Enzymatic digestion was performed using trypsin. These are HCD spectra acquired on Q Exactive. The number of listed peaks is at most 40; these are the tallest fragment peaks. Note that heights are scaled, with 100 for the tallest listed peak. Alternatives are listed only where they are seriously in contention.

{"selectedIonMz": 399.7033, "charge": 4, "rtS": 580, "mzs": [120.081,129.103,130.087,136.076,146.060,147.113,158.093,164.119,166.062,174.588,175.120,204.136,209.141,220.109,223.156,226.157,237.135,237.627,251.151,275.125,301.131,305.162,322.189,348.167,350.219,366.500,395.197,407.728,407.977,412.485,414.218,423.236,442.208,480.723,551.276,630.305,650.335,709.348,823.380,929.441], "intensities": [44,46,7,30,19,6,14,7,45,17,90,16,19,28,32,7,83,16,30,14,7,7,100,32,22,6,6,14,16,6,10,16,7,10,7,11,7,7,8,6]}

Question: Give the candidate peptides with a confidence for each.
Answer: VHIYHHTGNNTFR
Estimated probability: 99%

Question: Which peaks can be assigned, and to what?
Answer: 175.120 (y(1)) | 322.189 (y(2)) | 423.236 (y(3)) | 237.135 (b(2)) | 350.219 (b(3)) | 158.093 (y(1)-NH3) | 305.162 (y(2)-NH3) | 209.141 (a(2)) | 395.197 (precursor-H2O^4) | 223.156 (HI-CO internal) | 251.151 (HI internal) | 275.125 (HH internal) | 301.131 (YH internal) | 551.276 (HIYH internal) | 120.081 (imm F) | 136.076 (imm Y)